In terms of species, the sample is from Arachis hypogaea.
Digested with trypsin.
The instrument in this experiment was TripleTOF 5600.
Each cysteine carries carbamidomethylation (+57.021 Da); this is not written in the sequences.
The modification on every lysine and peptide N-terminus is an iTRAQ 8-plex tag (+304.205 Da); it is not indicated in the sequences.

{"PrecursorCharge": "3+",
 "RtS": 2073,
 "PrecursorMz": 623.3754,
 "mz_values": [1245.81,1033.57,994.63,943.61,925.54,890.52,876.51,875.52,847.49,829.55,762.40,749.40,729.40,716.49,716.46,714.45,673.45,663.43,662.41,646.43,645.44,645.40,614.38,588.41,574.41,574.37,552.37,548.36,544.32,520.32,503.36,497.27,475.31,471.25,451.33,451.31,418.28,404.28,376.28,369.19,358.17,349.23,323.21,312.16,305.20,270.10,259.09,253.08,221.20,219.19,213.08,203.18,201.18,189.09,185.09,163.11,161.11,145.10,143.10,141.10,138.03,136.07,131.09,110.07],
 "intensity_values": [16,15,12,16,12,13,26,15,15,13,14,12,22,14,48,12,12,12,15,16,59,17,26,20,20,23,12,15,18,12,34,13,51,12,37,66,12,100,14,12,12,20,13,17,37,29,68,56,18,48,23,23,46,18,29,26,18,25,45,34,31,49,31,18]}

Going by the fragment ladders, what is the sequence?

The neutral mass of the precursor (m/z 623.3754, 3+) is 1867.104 Da.

y series from the C-terminal end, starting value H2O + H+ (19.018):
y1 451.31: +432.29 = K(+304.21)
y2 614.38: +163.07 = Y
y3 729.40: +115.02 = D
y5 925.54: +196.14 = possibly P + V (order not shown)
MH+ minus the last y ion: 942.57 = an unresolved gap

The b series goes from the N-terminus, and its starting value is a proton (1.007):
b1 404.28: +403.27 = V with the terminal +304.21
b2 503.36: +99.08 = V
b? 716.46: +213.10 = possibly N + V (order not shown)
b? 829.55: +113.09 = L/I

Given the precursor mass, the b ion at 829.55 and the y ion at 925.54 break bonds that are 114.03 apart: N

So far the sequence reads VV[213.10 Da]LN[196.14 Da]DYK, with masses in place of the unread parts. Leu and Ile weigh the same, so both are written L.

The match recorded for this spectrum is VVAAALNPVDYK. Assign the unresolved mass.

213.10 Da is AAA, whose residues add up to 213.111.
196.14 Da is PV, whose residues add up to 196.121.
Calculated mass 1867.103 Da; observed 1867.104 Da.

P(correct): 99%
Labelled peaks:
m/z 451.31: y1
m/z 614.38: y2
m/z 729.40: y3
m/z 925.54: y5
m/z 404.28: b1
m/z 503.36: b2
m/z 716.46: b5
m/z 829.55: b6
m/z 376.28: a1